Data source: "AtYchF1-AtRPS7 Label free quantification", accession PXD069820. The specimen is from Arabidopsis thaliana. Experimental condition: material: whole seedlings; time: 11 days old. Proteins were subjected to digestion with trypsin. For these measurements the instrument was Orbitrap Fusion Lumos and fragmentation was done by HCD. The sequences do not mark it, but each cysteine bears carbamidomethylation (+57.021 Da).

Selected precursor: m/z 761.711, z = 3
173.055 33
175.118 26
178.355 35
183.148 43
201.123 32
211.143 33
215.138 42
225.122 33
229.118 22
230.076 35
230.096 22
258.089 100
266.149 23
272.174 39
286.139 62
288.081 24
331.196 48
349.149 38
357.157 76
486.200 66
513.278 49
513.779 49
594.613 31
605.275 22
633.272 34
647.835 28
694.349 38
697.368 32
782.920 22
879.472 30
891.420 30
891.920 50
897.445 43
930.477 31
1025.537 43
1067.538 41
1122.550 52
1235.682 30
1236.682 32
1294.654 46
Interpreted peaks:
175.118 → y1 +R
930.477 → y8
1067.538 → y9 +H
1294.654 → y12 +GGI
647.835 → y12^2
697.368 → y13^2 +V
897.445 → y17^2
230.076 → b3 +GGD
Call: GGDFIDDGLVGGIHNIEGGWVR
Confidence: 90%
Modified residues: none; Molecular formula: C101H151N29O32; Calculated monoisotopic mass: 2282.1080 Da; Matched intensity: 18%; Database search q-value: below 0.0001; Order taken from the database: G1-D3, F4-I5, D6-L9, G11-I13, N15-V21